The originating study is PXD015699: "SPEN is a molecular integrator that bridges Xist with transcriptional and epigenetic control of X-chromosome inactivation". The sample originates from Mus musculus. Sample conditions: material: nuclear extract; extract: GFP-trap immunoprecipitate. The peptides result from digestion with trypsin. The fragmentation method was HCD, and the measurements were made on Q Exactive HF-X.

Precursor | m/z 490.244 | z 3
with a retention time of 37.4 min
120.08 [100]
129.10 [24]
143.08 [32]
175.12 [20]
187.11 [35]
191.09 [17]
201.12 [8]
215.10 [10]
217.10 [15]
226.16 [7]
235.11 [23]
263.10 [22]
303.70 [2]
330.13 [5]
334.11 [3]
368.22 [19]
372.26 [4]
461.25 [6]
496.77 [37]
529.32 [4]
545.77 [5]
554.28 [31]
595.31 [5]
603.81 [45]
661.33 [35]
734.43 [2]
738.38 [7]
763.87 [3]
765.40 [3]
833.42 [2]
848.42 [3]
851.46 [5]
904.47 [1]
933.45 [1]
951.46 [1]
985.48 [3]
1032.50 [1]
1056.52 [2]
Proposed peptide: FDVDAADEKFRR [secure, 99%]
Modified residues: none
Formula: C64H97N19O21
Bond coverage: 8 of 11
Protein match: 5'-3' exoribonuclease 2 (Xrn2, Q9DBR1)
Location: 525-536
Organism: Mus musculus
Residues the ladder does not order: A6-D7, K9-R11
Peak annotations:
175.12: y1
303.70: y4^2+
368.22: y5^2+
461.25: y7^2+
496.77: y8^2+
554.28: y9^2+
603.81: y10^2+
661.33: y11^2+
263.10: b2
833.42: y6-NH3
904.47: y7-NH3
545.77: y9-NH3^2+
595.31: y10-NH3^2+
235.11: a2
143.08: int AA
187.11: int DV-CO
215.10: int DV
330.13: int DVD
120.08: immonium F
Probably co-isolated: SMDVDLNQAHMEDTPKK (4+, m/z 490.48): b3 334.11, y3 372.26, y7 848.42, y8 985.48, y9 1056.52